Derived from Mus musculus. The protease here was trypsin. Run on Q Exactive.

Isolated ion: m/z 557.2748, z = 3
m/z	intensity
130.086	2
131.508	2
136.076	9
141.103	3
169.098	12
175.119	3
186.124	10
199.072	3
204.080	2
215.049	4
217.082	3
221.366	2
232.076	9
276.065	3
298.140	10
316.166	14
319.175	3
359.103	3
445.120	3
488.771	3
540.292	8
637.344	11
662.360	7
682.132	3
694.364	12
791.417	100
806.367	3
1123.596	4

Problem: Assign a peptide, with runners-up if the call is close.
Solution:
1) AC(+57.02)DTVFK(+57.02)PGPPGNPR, probability 0.90

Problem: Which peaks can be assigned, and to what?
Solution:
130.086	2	unknown
131.508	2	unknown
136.076	9	unknown
141.103	3	unknown
169.098	12	unknown
175.119	3	y1
186.124	10	unknown
199.072	3	DT-18 internal
204.080	2	a2
215.049	4	unknown
217.082	3	DT internal
221.366	2	unknown
232.076	9	b2
276.065	3	C(+57.02)D internal
298.140	10	unknown
316.166	14	unknown
319.175	3	y6^2
359.103	3	unknown
445.120	3	unknown
488.771	3	y9^2
540.292	8	y5
637.344	11	y6
662.360	7	y12^2
682.132	3	unknown
694.364	12	y7
791.417	100	y8
806.367	3	unknown
1123.596	4	y10

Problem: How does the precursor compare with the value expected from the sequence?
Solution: We calculate m/z 557.2754, so the error is -1.0 ppm.

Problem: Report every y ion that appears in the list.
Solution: y1, y5, y6, y7, y8, y9, y10 and y12.

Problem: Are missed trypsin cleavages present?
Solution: It has none.